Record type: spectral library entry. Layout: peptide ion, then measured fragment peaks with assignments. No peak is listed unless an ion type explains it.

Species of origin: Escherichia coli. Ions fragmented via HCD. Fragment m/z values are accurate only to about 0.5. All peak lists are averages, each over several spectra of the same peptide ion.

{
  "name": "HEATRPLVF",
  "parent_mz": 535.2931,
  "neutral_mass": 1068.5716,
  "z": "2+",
  "mz": [239.2,249.1,265.2,267.1,320.2,338.2,403.2,453.0,475.3,526.5,578.3,595.3,732.5,733.5,785.5,788.4,803.5,804.5,805.5,806.5,904.5,914.5,932.6,933.6],
  "i": [27,15,4,46,7,10,16,34,4,14,5,5,14,7,4,4,97,50,18,4,4,5,100,56],
  "annotation": ["a2","b2-H2O","y2","b2","b3-H2O","b3","b7^2","b8^2","y4","prec-H2O^2","b5-NH3","b5","y6","y6 isotope","y7-H2O","b7-NH3","y7","y7 isotope","b7","b7 isotope","b8","y8-H2O","y8","y8 isotope"]
}
Posterior probability: 99%

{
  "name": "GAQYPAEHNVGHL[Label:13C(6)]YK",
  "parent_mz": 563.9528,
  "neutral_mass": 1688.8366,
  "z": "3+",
  "mz": [257.1,424.3,429.3,487.6,515.4,542.9,552.0,587.7,623.5,635.9,717.4,836.5,973.5,1270.8],
  "i": [27,20,10,13,29,12,18,19,16,100,44,16,14,11],
  "annotation": ["b3","y11^3","y3","y8^2","b14^3 or y13-H2O^3","y9-H2O^2","y9^2","y10^2","y5","y11^2","y12^2","y7","y8","y11"]
}
Posterior probability: 99%